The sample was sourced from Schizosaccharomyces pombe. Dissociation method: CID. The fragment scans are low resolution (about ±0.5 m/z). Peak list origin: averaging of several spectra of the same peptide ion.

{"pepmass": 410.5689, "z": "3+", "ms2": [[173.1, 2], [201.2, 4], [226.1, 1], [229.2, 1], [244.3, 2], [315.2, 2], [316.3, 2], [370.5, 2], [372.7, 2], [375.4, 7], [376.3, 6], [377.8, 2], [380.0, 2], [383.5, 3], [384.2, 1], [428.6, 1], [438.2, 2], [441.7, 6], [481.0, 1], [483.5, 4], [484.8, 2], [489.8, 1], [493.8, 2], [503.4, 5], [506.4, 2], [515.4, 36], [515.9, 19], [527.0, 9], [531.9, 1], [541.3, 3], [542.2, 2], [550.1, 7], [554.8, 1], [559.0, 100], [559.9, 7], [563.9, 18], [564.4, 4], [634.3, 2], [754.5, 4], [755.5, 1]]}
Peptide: ISM[Oxidation]KPQTIAPK
Probability correct: 0.99
PTMs: oxidation on M3
Chemical formula: C54H96N14O16S
Matched intensity: 54%
Protein match: Translation initiation factor rli1 (rli1, O60102)
Residues: 403-413
Residues whose order the peaks leave open: P5-A9, P10-K11
Annotation: 559.0: y10++, 515.4: y9++, 441.7: y8++, 754.5: y7, 201.2: b2, 244.3: y2, 755.5: y7 isotope